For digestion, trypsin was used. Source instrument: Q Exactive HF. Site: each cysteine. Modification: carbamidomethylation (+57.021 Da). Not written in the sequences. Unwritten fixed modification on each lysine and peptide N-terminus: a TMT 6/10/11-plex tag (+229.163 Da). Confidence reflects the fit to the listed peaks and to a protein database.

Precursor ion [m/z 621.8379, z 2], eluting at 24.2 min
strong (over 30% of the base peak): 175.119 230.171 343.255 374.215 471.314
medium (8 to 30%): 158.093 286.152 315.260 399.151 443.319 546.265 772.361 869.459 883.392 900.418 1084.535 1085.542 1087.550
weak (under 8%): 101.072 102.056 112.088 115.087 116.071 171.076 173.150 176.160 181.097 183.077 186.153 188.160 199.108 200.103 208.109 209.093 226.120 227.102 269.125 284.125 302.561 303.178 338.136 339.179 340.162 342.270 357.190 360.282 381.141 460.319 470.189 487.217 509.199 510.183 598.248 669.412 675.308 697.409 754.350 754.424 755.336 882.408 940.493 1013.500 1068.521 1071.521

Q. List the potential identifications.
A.
1) IQPEGDAQR, probability 99%

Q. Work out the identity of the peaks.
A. 101.072 (imm Q), 102.056 (imm E), 112.088 (imm R-NH3), 158.093 (y(1)-NH3+), 175.119 (y(1)+), 199.108 (int PE-CO), 200.103 (int AQ), 209.093 (int PE-H2O), 226.120 (int QP), 227.102 (int PE), 230.171 (cleaved tag), 284.125 (int PEG), 286.152 (y(2)-NH3+), 303.178 (y(2)+), 315.260 (a(1)+), 343.255 (b(1)+), 357.190 (y(3)-NH3+), 374.215 (y(3)+), 399.151 (int PEGD), 443.319 (a(2)+), 470.189 (int PEGDA), 471.314 (b(2)+), 546.265 (y(5)+), 598.248 (int PEGDAQ), 669.412 (a(4)+), 675.308 (y(6)+), 697.409 (b(4)+), 754.350 (y(7)-H2O+), 754.424 (b(5)+), 755.336 (y(7)-NH3+), 772.361 (y(7)+), 869.459 (b(6)+), 882.408 (y(8)-H2O+), 883.392 (y(8)-NH3+), 900.418 (y(8)+), 940.493 (b(7)+)